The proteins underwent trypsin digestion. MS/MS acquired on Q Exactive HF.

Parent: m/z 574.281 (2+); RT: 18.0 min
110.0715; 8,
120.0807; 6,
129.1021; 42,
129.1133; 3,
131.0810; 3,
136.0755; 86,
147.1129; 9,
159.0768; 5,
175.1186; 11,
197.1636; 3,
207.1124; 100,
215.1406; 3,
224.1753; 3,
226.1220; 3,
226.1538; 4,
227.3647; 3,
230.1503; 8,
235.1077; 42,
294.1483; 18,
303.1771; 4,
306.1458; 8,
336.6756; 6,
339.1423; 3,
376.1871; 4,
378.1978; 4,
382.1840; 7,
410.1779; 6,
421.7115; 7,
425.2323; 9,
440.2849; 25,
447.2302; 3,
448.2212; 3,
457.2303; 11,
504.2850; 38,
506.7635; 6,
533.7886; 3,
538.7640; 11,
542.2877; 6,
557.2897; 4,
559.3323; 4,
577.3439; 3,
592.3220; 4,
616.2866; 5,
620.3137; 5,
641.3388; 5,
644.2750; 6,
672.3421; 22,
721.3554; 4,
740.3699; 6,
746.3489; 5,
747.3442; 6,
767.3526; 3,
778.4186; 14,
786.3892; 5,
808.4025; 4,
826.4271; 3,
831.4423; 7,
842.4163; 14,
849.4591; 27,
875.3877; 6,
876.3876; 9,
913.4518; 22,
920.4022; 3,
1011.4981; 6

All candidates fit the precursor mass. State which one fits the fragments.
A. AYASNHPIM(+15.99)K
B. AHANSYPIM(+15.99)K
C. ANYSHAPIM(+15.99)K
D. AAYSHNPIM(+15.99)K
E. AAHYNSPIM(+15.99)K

Candidate A.

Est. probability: 99%
Peak assignments: y1 147.1129, y2 294.1483, y4 504.2850, y5 641.3388, y6^2 378.1978, y7 842.4163, y7^2 421.7115, y8 913.4518, y8^2 457.2303, y9^2 538.7640, b2 235.1077, b3 306.1458, b6 644.2750, y1-H2O 129.1021, y2-CH4SO 230.1503, y4-CH4SO 440.2849, y5-CH4SO 577.3439, y7-CH4SO 778.4186, y8-CH4SO 849.4591, y8-CH4SO^2 425.2323, y8-H2O^2 448.2212, y9-CH4SO^2 506.7635, a2 207.1124, a6 616.2866, int. AS-CO 131.0810, int. AS 159.0768, int. SNH 339.1423, int. ASNH 410.1779, immonium H 110.0715, immonium Y 136.0755
Another precursor seems to contribute: KLPKNEPQNPGANSAR, charge 3, m/z 574.31; its peaks: y1 175.1186, y4 447.2302, y7 672.3421, y8 786.3892, y10 1011.4981